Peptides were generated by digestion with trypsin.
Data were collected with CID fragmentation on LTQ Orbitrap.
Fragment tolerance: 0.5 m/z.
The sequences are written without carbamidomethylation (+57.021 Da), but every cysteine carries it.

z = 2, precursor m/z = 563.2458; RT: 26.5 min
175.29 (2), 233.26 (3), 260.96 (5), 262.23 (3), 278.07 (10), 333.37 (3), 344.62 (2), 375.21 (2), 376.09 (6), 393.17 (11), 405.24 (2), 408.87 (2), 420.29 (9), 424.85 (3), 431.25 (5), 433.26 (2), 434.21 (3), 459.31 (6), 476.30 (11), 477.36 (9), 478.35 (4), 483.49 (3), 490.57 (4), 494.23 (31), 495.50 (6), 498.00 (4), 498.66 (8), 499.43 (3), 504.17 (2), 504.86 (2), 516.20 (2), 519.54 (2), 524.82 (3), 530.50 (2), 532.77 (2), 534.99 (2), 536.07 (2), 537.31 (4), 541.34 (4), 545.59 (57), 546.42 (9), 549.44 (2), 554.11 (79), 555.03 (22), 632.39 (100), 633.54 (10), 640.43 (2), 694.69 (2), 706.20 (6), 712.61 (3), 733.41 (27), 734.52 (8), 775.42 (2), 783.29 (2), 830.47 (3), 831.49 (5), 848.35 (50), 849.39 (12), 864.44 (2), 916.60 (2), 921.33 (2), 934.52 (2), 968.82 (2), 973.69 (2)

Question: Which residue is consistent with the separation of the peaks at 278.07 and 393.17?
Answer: The gap equals 115.10 and corresponds to aspartate (D), which has a residue mass of 115.03.

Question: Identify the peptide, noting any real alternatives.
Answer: {"YNDTPDSASR": 0.99}

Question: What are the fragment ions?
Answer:
175.29 y1
262.23 y2
278.07 b2
375.21 b3-H2O
376.09 b3-NH3
393.17 b3
420.29 y4
424.85 y8^2
476.30 b4-H2O
494.23 b4
554.11 precursor-H2O^2
632.39 y6
633.54 y6+i
706.20 b6
733.41 y7
734.52 y7+i
830.47 y8-H2O
848.35 y8
849.39 y8+i
864.44 b8

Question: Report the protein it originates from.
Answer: 3-oxoacyl-[acyl-carrier-protein] synthase 1 (fabB, A0A8I2KHR4, Rhizobium leguminosarum), residues 214 to 223 (other genes whose proteins hold it: 1).

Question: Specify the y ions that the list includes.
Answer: y1, y2, y4, y6, y7 and y8.